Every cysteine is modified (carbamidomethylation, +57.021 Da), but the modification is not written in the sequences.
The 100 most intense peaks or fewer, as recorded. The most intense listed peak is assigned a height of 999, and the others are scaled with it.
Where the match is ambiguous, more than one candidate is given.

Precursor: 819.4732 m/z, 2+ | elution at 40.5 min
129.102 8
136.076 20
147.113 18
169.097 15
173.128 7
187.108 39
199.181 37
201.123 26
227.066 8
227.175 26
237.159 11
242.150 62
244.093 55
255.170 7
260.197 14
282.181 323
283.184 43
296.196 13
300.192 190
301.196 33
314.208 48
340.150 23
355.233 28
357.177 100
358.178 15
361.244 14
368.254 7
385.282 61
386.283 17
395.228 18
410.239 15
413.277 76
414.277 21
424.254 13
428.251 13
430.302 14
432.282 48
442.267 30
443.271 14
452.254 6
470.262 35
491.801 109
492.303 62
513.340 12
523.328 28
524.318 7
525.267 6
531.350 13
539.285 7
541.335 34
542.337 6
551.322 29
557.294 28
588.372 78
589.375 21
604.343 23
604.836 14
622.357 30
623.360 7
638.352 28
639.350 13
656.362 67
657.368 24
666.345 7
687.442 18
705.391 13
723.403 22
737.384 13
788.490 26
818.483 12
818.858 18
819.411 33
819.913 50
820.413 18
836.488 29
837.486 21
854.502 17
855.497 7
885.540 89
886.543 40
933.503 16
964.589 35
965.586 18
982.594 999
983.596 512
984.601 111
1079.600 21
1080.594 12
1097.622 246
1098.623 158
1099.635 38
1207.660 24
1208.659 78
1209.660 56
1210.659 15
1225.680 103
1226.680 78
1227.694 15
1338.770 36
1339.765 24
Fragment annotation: y1 at 147.113, y2 at 260.197, y3 at 361.244, y4 at 432.282, y5 at 531.350, y6 at 588.372, y7 at 687.442, y8 at 788.490, y9 at 885.540, y10 at 982.594, y10 2+ at 491.801, y11 at 1097.622, y12 at 1225.680, y13 at 1338.770, b2 at 187.108, b3 at 300.192, b4 at 413.277, b5 at 541.335, b6 at 656.362, y1-H2O at 129.102, y5-H2O at 513.340, y10-H2O at 964.589, y12-H2O at 1207.660, y12-NH3 at 1208.659, y12-H2O 2+ at 604.343, y12-NH3 2+ at 604.836, b2-H2O at 169.097, b3-H2O at 282.181, b5-H2O at 523.328, b6-H2O at 638.352, b9-H2O at 933.503, a4 at 385.282, internal-SL-CO at 173.128, internal-LL-CO at 199.181, internal-SL at 201.123, internal-LL at 227.175, internal-LQ at 242.150, internal-QN[Deamidated] at 244.093, internal-SLL-H2O at 296.196, internal-SLL at 314.208, internal-LLQ at 355.233, internal-LQN[Deamidated] at 357.177, internal-PPTV at 395.228, internal-SLLQ at 442.267, internal-PPTVG at 452.254, internal-LLQN[Deamidated] at 470.262, internal-PPTVGV at 551.322, b3-H2O 13C at 283.184, b3 13C at 301.196, internal-LQN[Deamidated] 13C at 358.178, a4 13C at 386.283, b4 13C at 414.277, internal-SLLQ 13C at 443.271, y10 2+ 13C at 492.303, b5 13C at 542.337, y6 13C at 589.375, b6-H2O 13C at 639.350, b6 13C at 657.368, y9 13C at 886.543, y10-H2O 13C at 965.586, y10 13C at 983.596, y10 13C2 at 984.601, y11 13C at 1098.623, y11 13C2 at 1099.635, y12-NH3 13C at 1209.660, y12-NH3 13C2 at 1210.659, y12 13C at 1226.680, y12 13C2 at 1227.694, y13 13C at 1339.765
Best match: VSLLQN[Deamidated]PPTVGVATLK
ID confidence: 90%
Precursor mass error: -5.0 ppm | Neutral mass: 1636.932 Da

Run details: Sample origin: Homo sapiens. Peptides were produced with trypsin as the protease. For these spectra the fragmentation method was HCD.